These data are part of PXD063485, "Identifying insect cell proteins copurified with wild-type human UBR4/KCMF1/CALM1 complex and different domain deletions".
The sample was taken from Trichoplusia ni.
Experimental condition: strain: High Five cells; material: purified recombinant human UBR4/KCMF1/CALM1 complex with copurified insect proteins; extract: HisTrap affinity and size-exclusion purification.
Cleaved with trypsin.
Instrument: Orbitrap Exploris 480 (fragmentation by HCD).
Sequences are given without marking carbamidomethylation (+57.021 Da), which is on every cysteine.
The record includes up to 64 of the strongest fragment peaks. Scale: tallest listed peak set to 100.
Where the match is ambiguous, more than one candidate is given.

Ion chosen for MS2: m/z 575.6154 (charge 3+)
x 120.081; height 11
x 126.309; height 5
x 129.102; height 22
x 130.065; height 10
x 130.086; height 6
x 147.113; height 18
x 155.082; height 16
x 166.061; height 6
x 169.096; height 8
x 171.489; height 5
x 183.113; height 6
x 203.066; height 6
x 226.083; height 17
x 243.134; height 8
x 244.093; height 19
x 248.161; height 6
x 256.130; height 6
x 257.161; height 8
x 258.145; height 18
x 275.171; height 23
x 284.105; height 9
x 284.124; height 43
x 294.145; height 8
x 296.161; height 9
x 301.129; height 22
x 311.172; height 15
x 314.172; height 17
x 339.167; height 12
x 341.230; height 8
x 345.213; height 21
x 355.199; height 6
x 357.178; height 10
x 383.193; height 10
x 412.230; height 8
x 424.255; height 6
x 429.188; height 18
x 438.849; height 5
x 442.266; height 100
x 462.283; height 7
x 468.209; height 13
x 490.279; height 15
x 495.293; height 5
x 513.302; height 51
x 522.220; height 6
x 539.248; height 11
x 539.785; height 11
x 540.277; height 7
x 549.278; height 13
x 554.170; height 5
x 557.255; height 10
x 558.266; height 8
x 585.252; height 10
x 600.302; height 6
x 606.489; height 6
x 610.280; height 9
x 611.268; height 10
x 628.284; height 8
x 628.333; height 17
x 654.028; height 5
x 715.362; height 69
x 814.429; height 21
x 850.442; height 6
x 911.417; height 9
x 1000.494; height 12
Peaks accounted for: 147.113 y1+ | 248.161 y2+ | 345.213 y3+ | 442.266 y4+ | 513.302 y5+ | 628.333 y6+ | 715.362 y7+ | 814.429 y8+ | 1000.494 y10+ | 549.278 y11++ | 244.093 b2+ | 357.178 b3+ | 557.255 b5+ | 911.417 b9+ | 129.102 y1-H2O+ | 130.086 y1-NH3+ | 424.255 y4-H2O+ | 495.293 y5-H2O+ | 540.277 y11-H2O++ | 226.083 b2-H2O+ | 339.167 b3-H2O+ | 468.209 b4-H2O+ | 539.248 b5-H2O+ | 610.280 b6-H2O+ | 611.268 b6-NH3+ | 155.082 internal PG | 169.096 internal AP | 203.066 internal SD | 243.134 internal IE | 284.124 internal PGE | 296.161 internal PPT | 314.172 internal IEA | 383.193 internal PGEV | 585.252 internal PGEVSD
Peptide: ENIEAAPGEVSDAPPTK
P(correct): 0.99
Theoretical neutral mass: 1723.8265 Da | Backbone bonds with an ion: 13 of 16 | Protein match: La-related protein 1-like (LOC113508673, A0A7E5X2W4) | Precursor neutral mass: 1723.824 Da